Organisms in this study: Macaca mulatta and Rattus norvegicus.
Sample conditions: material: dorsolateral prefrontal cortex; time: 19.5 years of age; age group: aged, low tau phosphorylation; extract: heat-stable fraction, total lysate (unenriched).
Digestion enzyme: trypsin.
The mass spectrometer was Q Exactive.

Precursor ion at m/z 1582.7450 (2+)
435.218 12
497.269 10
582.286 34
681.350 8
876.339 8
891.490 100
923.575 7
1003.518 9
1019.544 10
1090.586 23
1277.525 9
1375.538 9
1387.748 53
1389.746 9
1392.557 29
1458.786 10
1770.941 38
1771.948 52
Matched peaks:
435.22  y(4)
582.29  y(5)
681.35  y(6)
891.49  y(8)
1019.54  y(9)
1090.59  y(10)
1387.75  y(13)
1458.79  y(14)
1770.94  y(17)
497.27  internal-PSLAQ
1771.95  y(17) 13C
Best hit: TPSSM[+15.9949]ENDSSNLDPSQAPSLAQPLVFSNSK 0.90
Monoisotopic mass: 3163.4616 Da
Bond coverage: 9 of 29
Source protein: Ubiquitin associated protein 2-like (Ubap2l, A0A8I5ZUK2)
Protein positions: 327-356
Taxon: Rattus norvegicus
Observed mass: 3163.475 Da
Residues whose order the peaks leave open: T1-D13, P14-Q16, P18-L20, P23-L24, S27-K30